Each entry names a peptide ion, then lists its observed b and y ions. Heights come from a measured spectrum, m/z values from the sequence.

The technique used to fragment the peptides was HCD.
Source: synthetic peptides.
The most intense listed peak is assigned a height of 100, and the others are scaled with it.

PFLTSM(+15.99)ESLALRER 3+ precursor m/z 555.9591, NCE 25
245.128(35) b2
358.213(10) b3
422.754(2) y7++
604.309(15) y10++
654.832(52) y11++
711.375(100) y12++
784.909(45) y13++

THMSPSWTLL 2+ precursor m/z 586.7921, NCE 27
132.102(31) y1
239.114(15) b2
245.186(71) y2
457.186(17) b4
464.703(26) b8++
521.245(8) b9++
641.271(17) b6
827.350(35) b7
928.398(100) b8
1041.482(28) b9

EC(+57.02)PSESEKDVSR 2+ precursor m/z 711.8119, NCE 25
175.119(1) y1
290.081(27) b2
361.219(10) y3
476.246(2) y4
567.275(100) y10++
604.341(4) y5
647.291(21) y11++
733.384(1) y6
820.416(10) y7
949.458(4) y8
1036.491(4) y9
1062.404(5) b9
1133.543(54) y10

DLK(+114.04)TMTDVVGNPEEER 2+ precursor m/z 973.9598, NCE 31
175.119(13) y1
229.118(4) b2
304.162(15) y2
433.204(12) y3
471.256(74) b3
562.247(3) y4
572.304(19) b4
659.299(68) y5
703.344(9) b5
773.342(17) y6
804.392(6) b6
830.364(100) y7
859.904(11) y14++
916.446(1) y15++
919.419(5) b7
929.432(60) y8
1018.487(10) b8
1028.501(33) y9
1117.556(6) b9
1143.528(36) y10
1244.575(51) y11
1288.620(3) b11
1375.616(36) y12
1476.663(52) y13
1718.801(1) y14

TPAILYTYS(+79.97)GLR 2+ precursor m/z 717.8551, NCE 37
175.119(39) y1
199.108(53) b2
270.145(100) b3
288.203(4) y2
345.224(16) y3
383.229(17) b4
939.397(5) y7
1052.481(8) y8

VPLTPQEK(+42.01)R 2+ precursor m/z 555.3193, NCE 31
175.119(2) y1
197.128(19) b2
310.213(7) b3
345.224(6) y2
350.193(15) y5++
400.717(10) y6++
411.260(13) b4
474.267(2) y3
505.785(63) y8++
602.326(3) y4
699.378(100) y5
800.426(44) y6
913.510(34) y7
1010.563(11) y8

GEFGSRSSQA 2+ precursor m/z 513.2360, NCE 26
187.071(56) b2
218.114(7) y2
334.140(8) b3
420.204(62) y8++
468.712(12) b9++
548.279(5) y5
634.294(7) b6
635.311(19) y6
692.332(100) y7
721.326(5) b7
808.358(15) b8
839.401(85) y8
936.417(5) b9